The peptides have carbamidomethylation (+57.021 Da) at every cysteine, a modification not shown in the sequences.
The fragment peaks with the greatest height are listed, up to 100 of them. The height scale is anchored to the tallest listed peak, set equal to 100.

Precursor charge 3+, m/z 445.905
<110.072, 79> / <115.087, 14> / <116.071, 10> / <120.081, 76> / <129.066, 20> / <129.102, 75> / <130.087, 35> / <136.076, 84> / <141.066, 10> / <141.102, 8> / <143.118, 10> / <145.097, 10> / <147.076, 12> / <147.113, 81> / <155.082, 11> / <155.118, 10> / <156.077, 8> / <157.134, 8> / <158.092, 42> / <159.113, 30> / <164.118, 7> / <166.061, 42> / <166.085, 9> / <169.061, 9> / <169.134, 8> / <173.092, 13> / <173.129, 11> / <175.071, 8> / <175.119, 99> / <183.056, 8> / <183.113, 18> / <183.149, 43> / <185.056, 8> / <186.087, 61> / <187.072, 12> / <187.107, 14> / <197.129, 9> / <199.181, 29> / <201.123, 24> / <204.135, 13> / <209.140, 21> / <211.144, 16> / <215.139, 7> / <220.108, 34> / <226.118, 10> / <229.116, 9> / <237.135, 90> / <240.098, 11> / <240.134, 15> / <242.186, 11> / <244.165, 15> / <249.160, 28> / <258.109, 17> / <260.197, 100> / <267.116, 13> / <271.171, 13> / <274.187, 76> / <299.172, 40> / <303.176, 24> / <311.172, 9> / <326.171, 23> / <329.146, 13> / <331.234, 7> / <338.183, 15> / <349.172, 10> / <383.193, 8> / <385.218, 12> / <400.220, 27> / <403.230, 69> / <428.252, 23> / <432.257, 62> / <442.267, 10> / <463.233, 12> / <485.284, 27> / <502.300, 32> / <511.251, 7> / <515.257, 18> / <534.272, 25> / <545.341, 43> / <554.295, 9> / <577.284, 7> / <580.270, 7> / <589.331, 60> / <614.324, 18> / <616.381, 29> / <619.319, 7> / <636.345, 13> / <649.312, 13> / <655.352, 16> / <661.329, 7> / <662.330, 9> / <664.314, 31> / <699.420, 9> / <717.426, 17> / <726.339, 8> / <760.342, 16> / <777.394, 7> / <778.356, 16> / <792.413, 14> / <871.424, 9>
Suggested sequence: VHPIN[Deamidated]GQSVEVR
Confidence in the match: 95%
Could also be: none
Modifications: deamidation on N5
Chemical formula: C57H94N18O19
Monoisotopic mass: 1334.6943 Da
Matched intensity: 27%
Bonds covered: 7 of 11
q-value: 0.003
Observed mass: 1334.693 Da
Stretches of unproven order: V1-H2, P3-G6
Fragment assignments:
175.119 → y1
237.135 → b2
110.072 → imm H
274.187 → y2
403.230 → y3
589.331 → y5
158.092 → y1-NH3
502.300 → y4
326.171 → int. PIN[Deamidated]
209.140 → a2
385.218 → y3-H2O
463.233 → int. HPIN[Deamidated]
871.424 → y8-H2O
383.193 → int. PIN[Deamidated]G
511.251 → int. PIN[Deamidated]GQ
619.319 → b6

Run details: Organisms in this study: Spodoptera frugiperda and Trichoplusia ni. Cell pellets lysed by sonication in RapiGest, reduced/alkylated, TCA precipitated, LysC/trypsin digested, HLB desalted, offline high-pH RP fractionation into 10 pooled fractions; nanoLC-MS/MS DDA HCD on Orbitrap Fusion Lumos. Enzyme: trypsin. Multiply charged fragments may be listed at their singly charged m/z, since the data were charge-deconvoluted.